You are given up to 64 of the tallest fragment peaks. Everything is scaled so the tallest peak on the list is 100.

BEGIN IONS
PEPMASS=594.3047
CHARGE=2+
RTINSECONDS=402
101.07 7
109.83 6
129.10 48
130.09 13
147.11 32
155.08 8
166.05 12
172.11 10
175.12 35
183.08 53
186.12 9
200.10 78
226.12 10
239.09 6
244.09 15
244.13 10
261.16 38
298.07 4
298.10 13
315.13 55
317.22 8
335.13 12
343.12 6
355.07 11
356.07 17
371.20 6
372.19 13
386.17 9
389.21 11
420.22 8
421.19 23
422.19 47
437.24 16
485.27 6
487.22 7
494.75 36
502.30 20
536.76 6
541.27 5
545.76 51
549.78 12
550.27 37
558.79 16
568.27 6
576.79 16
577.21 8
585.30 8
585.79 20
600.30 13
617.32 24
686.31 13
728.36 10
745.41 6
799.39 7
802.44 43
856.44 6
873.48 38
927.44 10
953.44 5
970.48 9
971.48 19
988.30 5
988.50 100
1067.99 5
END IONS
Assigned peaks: 101.07 immonium Q | 129.10 y1-18 | 130.09 y1-17 | 147.11 y1 | 172.11 a2 | 183.08 b2-17 | 186.12 int(GK) | 200.10 b2 | 244.09 int(QD) | 244.13 y2-17 | 261.16 y2 | 298.10 b3-17 | 315.13 b3 | 371.20 y3-18 | 372.19 y3-17 | 386.17 b4 | 389.21 y3 | 437.24 y8^2 | 485.27 y4-17 | 494.75 y9^2 | 502.30 y4 | 549.78 y10-18^2 | 550.27 y10-17^2 | 558.79 y10^2 | 585.30 precursor-18^2 | 585.79 precursor-17^2 | 600.30 y5-17 | 617.32 y5 | 686.31 b7 | 799.39 b8 | 802.44 y7 | 856.44 y8-17 | 873.48 y8 | 927.44 b9 | 970.48 y9-18 | 971.48 y9-17 | 988.50 y9
Suggested sequence: AQDAGKDLQNK
Confidence in the match: high
Alternatives: n/a
PTMs: none
Elemental formula: C48H82N16O19
Calculated monoisotopic mass: 1186.5942 Da
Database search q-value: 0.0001
Protein match: Uncharacterized protein (AXG93_1478s1070, A0A176VKW0)
Neutral mass: 1186.595 Da

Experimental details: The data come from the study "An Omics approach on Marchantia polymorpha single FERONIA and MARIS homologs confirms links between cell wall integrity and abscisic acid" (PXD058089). In terms of species, the sample is from Marchantia polymorpha. Conditions of this sample: run type: fraction series; material: thallus with rhizoids; pooled conditions: Tak-1, Tak-2, Mpfer-1, Mpmri-1; extract: strong cation exchange fractionation; fraction: SCX fraction 5. The proteins were cleaved with trypsin. Fragmentation: HCD; instrument: Q Exactive Plus.